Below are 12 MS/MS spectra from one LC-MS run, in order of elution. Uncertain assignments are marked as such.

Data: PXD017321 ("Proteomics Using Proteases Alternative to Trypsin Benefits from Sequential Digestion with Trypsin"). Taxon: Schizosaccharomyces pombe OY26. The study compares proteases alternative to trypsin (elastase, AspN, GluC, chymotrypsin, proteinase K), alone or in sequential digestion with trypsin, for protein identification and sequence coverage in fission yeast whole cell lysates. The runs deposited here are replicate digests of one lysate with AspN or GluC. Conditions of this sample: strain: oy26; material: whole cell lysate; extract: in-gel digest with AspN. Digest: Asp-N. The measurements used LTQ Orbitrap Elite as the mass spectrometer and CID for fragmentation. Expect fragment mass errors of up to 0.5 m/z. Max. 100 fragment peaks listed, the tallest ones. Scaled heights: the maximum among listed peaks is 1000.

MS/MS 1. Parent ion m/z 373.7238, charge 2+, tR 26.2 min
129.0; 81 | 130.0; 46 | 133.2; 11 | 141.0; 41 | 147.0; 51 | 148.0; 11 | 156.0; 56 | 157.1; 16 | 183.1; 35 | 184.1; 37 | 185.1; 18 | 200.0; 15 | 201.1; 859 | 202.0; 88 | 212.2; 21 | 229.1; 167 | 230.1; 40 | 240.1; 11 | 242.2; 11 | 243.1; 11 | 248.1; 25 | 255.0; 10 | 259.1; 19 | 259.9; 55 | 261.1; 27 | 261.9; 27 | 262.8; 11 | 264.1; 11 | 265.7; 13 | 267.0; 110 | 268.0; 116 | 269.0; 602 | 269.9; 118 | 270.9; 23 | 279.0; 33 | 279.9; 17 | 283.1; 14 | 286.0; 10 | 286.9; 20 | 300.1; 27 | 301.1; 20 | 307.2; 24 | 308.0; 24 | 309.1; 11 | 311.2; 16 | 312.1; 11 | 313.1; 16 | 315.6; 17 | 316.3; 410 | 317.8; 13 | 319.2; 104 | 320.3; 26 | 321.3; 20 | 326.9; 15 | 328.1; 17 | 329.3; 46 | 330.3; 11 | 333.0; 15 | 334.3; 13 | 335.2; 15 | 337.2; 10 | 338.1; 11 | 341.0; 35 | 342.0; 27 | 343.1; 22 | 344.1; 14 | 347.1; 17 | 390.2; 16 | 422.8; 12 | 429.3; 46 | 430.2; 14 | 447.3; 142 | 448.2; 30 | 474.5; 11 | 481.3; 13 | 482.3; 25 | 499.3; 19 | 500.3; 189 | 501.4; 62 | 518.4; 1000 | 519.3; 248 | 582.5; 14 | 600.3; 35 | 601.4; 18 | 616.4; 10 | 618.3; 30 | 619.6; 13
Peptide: DIAKATK (0.95)
Marked peaks:
y1 147.0
a2 201.1
b2 229.1
y2 248.1
b3 300.1
y6++ 316.3
y3 319.2
y4-H2O 429.3
y4-H2O isotope 430.2
y4 447.3
y4 isotope 448.2
b5-NH3 482.3
y5-H2O 500.3
y5 518.4
y5 isotope 519.3
b6 600.3
b6 isotope 601.4

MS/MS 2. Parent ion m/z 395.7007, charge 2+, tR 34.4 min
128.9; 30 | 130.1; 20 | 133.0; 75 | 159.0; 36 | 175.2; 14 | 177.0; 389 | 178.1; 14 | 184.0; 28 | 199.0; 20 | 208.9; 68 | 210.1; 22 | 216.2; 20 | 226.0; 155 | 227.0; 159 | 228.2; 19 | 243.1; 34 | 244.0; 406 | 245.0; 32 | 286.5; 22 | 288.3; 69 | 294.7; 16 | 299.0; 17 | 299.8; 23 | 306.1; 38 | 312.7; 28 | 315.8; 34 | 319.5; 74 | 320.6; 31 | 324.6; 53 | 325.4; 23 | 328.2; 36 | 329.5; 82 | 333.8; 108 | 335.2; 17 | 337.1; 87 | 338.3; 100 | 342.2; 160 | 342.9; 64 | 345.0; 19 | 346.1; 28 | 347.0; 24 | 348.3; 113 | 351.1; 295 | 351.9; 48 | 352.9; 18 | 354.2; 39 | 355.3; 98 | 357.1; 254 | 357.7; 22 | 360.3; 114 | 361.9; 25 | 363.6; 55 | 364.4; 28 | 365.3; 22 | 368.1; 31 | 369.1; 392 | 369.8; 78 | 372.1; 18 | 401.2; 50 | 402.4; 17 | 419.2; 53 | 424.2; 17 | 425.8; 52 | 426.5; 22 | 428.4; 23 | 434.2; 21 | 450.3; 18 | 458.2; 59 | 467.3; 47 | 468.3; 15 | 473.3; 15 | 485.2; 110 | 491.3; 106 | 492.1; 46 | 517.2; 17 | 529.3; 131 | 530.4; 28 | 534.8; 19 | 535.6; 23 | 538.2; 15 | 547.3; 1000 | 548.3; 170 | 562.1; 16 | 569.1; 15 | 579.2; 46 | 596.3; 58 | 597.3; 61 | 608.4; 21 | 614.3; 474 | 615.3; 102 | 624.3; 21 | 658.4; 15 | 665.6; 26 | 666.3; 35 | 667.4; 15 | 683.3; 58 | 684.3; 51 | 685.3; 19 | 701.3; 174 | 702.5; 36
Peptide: DQKLESA (0.98)
Marked peaks:
y2 177.0
b2-H2O 226.0
b2-NH3 227.0
b2 244.0
y3 306.1
y6++ 338.3
b6++ 351.1
b3-H2O 354.2
y4 419.2
b4-H2O 467.3
b4 485.2
y5-H2O 529.3
y5 547.3
y5 isotope 548.3
b5-H2O 596.3
b5-NH3 597.3
b5 614.3
b5 isotope 615.3
b6-H2O 683.3
b6 701.3
b6 isotope 702.5

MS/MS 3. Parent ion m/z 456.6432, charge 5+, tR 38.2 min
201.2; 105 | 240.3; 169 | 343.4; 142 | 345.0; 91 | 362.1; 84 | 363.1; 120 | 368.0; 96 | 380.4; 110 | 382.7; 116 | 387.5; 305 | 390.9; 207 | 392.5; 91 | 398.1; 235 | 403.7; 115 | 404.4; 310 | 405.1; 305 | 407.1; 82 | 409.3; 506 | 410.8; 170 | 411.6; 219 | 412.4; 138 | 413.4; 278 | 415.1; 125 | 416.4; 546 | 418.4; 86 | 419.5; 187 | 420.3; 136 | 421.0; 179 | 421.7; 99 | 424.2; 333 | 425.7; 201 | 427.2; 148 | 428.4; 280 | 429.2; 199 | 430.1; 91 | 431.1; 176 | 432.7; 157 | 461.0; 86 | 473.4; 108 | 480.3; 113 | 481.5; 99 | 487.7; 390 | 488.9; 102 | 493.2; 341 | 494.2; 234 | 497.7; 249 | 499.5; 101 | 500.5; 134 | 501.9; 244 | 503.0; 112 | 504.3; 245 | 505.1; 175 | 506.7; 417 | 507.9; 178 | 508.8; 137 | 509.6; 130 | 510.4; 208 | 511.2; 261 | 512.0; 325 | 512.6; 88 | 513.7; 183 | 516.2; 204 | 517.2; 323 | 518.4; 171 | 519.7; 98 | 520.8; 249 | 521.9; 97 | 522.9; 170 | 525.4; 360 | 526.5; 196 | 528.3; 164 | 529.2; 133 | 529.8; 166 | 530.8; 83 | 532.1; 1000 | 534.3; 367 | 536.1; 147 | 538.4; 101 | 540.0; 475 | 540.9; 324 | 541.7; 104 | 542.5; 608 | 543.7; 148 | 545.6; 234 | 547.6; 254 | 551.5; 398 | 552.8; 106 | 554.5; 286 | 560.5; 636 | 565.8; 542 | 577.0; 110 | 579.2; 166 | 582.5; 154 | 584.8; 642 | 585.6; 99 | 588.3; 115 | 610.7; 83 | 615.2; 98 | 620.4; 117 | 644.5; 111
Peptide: no confident match

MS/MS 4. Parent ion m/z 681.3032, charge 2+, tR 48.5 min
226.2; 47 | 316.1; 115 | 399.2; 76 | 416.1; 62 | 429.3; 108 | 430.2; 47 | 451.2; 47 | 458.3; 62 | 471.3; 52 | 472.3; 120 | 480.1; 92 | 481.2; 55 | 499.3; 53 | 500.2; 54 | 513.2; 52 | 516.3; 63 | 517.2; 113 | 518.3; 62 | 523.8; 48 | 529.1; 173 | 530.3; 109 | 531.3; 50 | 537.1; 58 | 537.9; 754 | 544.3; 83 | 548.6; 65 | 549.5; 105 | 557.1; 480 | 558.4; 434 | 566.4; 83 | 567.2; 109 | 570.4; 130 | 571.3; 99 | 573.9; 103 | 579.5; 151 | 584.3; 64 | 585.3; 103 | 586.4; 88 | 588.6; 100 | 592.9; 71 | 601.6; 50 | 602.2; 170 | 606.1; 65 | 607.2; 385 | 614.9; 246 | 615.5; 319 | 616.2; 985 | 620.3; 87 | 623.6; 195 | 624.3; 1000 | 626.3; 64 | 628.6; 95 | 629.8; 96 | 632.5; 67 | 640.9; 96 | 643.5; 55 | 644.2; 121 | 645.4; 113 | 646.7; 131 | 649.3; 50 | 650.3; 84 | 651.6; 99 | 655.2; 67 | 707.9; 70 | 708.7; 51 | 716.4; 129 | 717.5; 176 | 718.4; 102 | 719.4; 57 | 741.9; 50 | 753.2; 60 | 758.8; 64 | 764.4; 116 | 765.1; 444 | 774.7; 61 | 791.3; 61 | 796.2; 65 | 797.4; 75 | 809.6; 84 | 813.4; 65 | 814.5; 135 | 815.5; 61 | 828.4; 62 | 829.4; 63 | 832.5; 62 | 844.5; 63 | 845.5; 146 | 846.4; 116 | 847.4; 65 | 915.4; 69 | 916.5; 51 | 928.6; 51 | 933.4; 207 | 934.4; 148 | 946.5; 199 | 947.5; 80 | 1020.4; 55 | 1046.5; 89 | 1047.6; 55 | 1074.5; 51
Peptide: DAELSQM(+15.99)QTHVS (0.95)
Marked peaks:
b3 316.1
b4 429.3
b5 516.3
y11++ 624.3
b6-H2O 626.3
b6 644.2
b7 791.3
y7-H2O 828.4
y7-NH3 829.4
y8-H2O 915.4
y8 933.4
y8 isotope 934.4
b9 1020.4
y9 1046.5
y9 isotope 1047.6

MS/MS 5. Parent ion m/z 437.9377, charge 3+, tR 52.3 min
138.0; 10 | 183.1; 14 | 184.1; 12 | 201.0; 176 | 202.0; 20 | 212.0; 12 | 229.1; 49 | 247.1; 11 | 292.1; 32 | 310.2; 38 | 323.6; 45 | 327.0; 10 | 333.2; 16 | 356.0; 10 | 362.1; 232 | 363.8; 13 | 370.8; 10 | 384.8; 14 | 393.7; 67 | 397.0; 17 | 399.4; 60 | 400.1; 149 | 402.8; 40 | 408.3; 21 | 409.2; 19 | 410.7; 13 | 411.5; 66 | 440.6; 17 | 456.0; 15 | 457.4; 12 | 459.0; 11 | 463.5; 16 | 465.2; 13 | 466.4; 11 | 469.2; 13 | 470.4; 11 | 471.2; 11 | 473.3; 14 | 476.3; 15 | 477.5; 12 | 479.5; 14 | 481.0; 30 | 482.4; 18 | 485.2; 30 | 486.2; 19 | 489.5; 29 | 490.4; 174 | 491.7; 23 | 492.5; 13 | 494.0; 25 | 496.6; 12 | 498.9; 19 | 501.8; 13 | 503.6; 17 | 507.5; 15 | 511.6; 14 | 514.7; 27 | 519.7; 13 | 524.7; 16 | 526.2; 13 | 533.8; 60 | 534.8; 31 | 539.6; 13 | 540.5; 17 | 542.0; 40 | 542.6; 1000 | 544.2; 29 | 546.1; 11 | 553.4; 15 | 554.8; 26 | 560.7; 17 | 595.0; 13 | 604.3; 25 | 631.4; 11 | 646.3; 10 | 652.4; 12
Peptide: DLPNKLAKVKVS (0.90)
Marked peaks:
a2 201.0
b2 229.1
y10+++ 362.1
y11+++ 400.1
b9++ 490.4
y9++ 494.0
y10++ 542.6

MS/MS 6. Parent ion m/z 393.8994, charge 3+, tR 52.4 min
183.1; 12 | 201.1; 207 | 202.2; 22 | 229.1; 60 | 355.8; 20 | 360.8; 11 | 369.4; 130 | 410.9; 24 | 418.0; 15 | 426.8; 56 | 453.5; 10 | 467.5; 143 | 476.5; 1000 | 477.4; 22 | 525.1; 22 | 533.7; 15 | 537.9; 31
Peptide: DIVDHKRALI (0.90)
Marked peaks:
a2 or y5+++ 201.1
b2 229.1
y6++ 369.4
y7++ 426.8
y8-H2O++ 467.5
y8++ 476.5
b9++ 525.1

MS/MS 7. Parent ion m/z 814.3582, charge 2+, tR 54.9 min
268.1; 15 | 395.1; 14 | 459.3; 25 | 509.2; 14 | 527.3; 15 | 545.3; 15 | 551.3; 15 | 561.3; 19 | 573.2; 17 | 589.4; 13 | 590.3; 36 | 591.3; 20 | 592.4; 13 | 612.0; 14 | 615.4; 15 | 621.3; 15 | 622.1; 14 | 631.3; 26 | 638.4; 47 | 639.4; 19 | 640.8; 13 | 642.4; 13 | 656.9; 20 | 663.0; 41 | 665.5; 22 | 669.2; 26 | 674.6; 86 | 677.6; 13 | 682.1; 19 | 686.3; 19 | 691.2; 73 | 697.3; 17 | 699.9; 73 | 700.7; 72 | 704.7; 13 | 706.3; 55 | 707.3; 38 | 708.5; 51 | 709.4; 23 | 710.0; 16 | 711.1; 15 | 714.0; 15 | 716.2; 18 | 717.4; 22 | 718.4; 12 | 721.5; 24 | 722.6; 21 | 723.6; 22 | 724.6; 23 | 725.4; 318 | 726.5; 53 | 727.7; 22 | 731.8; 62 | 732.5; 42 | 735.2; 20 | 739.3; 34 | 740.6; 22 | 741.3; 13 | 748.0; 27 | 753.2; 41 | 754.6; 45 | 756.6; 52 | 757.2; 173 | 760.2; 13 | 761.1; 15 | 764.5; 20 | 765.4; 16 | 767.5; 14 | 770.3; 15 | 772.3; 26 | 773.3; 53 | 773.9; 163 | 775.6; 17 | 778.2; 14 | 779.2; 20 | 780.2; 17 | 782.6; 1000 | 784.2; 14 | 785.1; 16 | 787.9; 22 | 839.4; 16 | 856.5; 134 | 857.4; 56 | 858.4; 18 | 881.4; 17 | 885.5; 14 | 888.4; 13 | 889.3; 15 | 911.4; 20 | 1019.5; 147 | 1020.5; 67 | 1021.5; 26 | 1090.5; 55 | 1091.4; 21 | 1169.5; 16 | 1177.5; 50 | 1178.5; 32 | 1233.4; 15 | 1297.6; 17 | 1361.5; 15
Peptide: no confident match

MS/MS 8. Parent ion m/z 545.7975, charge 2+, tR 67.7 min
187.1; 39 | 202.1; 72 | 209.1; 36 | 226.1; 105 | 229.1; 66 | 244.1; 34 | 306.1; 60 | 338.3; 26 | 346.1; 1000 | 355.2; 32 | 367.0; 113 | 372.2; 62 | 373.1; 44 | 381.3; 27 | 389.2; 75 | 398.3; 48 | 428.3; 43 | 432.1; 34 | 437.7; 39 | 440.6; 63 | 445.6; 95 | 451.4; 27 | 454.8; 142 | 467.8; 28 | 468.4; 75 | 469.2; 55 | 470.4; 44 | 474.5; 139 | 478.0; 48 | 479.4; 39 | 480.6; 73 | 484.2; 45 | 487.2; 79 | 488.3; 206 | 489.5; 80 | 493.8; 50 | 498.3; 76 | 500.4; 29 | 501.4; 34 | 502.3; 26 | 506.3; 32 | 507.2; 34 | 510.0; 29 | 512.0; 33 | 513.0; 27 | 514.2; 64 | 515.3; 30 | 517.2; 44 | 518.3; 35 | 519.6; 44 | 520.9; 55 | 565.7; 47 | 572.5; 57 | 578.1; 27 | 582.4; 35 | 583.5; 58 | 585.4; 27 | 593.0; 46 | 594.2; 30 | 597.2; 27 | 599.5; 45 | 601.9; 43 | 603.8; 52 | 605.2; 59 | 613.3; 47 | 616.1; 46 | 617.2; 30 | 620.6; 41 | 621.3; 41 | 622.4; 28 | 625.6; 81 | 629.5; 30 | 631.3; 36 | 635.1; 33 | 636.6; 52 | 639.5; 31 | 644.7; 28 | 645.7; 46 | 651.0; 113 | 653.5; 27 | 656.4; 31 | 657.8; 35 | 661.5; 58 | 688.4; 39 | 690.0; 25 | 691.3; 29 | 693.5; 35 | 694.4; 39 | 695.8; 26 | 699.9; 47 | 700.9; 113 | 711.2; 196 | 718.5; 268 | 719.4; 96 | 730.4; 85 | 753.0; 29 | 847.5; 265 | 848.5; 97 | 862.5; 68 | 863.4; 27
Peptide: DKEGYRLPL (0.98)
Marked peaks:
b2-H2O 226.1
y2 229.1
b2 244.1
b3-H2O 355.2
y8++ 488.3
y4 498.3
y5 661.5
y6 718.5
y6 isotope 719.4
y7 847.5
y7 isotope 848.5
b7 862.5
b7 isotope 863.4

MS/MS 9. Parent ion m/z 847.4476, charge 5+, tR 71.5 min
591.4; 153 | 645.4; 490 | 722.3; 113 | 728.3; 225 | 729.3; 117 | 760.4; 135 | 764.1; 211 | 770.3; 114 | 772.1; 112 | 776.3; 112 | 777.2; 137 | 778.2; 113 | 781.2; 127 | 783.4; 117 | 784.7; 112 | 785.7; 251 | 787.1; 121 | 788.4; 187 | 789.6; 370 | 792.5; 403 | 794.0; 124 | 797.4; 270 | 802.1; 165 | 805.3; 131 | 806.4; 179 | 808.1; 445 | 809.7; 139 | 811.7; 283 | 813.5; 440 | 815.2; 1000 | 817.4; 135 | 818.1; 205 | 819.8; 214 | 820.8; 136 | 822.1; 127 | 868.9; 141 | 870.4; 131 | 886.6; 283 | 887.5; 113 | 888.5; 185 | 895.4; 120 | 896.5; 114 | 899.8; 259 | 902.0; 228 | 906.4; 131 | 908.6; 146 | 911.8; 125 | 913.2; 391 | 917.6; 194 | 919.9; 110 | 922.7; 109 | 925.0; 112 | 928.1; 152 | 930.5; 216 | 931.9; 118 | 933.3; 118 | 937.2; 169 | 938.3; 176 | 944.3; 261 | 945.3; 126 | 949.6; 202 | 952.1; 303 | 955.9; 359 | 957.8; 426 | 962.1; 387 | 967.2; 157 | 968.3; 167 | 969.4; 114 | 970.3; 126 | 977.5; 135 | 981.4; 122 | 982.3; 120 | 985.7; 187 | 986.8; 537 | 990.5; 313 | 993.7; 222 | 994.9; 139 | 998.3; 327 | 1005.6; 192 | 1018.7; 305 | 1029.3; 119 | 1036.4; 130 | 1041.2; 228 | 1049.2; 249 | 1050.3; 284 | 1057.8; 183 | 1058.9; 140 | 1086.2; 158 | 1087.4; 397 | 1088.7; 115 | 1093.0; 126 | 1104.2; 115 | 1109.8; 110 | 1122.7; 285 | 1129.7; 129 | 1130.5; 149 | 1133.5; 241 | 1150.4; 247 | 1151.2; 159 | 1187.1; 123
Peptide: unknown

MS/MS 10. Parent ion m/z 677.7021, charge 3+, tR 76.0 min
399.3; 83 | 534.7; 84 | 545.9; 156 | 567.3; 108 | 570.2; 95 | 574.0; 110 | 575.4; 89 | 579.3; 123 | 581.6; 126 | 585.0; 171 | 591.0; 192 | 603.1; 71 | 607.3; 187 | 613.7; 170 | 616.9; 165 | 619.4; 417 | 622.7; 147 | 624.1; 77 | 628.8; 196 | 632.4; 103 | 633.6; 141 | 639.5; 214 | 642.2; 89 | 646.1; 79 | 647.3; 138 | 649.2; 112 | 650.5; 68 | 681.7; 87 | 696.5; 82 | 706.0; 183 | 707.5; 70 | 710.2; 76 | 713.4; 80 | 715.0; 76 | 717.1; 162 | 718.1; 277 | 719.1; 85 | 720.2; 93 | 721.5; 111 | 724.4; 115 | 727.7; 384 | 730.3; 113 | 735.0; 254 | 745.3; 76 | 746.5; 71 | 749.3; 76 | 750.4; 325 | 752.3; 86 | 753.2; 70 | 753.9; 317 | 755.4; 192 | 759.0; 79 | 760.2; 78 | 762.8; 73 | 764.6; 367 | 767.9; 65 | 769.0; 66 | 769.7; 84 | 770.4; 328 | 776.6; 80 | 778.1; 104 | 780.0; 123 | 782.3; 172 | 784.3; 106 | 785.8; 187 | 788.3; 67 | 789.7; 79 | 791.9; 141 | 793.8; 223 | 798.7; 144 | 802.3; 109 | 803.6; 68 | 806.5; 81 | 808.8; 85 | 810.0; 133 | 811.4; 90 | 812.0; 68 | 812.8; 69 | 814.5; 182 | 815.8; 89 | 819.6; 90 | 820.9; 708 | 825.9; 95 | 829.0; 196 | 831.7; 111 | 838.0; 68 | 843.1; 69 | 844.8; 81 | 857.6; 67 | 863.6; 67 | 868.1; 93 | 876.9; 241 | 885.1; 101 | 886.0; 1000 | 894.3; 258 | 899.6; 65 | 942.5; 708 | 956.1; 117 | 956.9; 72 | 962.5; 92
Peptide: unidentified

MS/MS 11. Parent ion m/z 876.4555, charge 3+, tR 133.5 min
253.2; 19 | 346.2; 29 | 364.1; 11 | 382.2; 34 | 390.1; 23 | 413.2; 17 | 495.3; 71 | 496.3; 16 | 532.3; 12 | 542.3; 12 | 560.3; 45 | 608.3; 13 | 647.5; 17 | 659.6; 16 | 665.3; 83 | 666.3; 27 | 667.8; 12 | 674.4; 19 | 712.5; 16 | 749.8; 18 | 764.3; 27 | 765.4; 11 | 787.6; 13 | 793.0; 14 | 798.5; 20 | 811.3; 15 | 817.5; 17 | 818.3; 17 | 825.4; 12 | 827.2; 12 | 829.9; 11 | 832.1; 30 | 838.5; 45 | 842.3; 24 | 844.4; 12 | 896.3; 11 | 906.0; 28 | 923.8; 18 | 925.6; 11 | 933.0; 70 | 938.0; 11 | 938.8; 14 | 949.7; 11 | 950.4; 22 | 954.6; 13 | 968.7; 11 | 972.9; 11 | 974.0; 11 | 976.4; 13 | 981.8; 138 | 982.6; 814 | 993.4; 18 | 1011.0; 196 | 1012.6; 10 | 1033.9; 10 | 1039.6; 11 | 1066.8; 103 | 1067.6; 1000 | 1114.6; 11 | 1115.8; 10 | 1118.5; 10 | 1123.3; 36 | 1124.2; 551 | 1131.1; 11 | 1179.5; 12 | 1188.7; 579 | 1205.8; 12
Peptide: DKSEISGYLPMLMERLVGLLEFS (0.90)
Marked peaks:
y3 382.2
y4 495.3
y4 isotope 496.3
y6 665.3
y6 isotope 666.3
y7 764.3
y7 isotope 765.4
y22+++ 838.5
b17++ 981.8
b18++ 1011.0
b19++ 1066.8

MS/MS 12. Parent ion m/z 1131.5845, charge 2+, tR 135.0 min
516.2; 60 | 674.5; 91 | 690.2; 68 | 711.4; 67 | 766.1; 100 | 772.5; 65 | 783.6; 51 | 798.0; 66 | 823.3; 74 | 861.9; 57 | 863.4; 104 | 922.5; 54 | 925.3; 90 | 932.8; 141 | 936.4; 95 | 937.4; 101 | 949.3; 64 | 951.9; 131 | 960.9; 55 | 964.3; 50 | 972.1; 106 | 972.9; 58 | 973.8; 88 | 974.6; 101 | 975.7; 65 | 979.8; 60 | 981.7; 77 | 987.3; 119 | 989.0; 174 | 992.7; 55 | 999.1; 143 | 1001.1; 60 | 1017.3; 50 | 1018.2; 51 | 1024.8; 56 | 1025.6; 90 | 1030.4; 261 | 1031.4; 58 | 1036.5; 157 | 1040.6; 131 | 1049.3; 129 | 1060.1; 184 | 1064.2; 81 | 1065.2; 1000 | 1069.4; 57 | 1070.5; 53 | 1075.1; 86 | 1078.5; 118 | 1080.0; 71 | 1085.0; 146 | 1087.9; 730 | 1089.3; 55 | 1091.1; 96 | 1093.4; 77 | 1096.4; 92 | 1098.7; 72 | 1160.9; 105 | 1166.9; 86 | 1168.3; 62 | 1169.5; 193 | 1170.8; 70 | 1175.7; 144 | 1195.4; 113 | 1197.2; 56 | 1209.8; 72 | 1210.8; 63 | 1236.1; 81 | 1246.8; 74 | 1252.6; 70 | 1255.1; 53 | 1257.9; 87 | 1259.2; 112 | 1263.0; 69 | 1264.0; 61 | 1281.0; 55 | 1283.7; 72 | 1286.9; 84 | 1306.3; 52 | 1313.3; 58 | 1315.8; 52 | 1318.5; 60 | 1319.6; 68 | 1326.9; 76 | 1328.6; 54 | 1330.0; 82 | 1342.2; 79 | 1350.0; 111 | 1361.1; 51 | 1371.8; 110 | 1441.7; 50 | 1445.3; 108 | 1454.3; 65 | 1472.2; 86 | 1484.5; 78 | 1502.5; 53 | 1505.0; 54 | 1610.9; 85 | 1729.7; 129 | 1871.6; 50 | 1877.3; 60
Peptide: DVATFPWAQAPVGTFPIGQLF (0.90)
Marked peaks:
b5-H2O 516.2
y6 674.5
y8 922.5
y20-H2O++ 1065.2
b10-H2O 1069.4
y10 1078.5
y11 1175.7
y12 1246.8
b12 1283.7
b14 1441.7